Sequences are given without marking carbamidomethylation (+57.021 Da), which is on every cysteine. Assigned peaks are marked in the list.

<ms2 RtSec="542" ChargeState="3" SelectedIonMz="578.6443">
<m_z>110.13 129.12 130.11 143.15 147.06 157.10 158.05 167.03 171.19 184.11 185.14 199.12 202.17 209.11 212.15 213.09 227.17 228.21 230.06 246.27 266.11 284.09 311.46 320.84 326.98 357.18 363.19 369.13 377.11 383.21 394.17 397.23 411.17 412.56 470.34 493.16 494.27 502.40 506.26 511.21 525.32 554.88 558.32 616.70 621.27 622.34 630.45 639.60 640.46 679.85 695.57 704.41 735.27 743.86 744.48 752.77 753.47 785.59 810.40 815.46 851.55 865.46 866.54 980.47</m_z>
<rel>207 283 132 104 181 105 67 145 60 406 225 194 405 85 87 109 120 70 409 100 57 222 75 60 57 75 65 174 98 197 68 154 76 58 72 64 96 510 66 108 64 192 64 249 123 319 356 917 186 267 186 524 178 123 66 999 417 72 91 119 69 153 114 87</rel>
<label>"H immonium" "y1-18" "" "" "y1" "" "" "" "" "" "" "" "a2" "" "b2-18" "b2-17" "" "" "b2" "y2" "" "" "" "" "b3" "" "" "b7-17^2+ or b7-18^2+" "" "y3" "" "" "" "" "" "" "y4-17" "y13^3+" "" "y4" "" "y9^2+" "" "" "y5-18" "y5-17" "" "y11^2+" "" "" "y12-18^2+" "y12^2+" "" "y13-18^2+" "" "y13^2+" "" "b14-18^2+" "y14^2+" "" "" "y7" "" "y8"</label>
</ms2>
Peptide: NDPEGIKDLIQQHVK
Estimated probability: 99%
Lower-ranked matches: none
PTMs: none
Elemental formula: C75H124N22O25
Calculated mass: 1732.9108 Da
Mass error: +0.2 ppm
Backbone bonds with an ion: 11 of 14

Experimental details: Spectral libraries for DIA and PRM assays of viral proteins were also generated. Peptides were produced with trypsin as the protease. Data acquired on Orbitrap Fusion Lumos. Fragment m/z values are accurate only to about 0.5.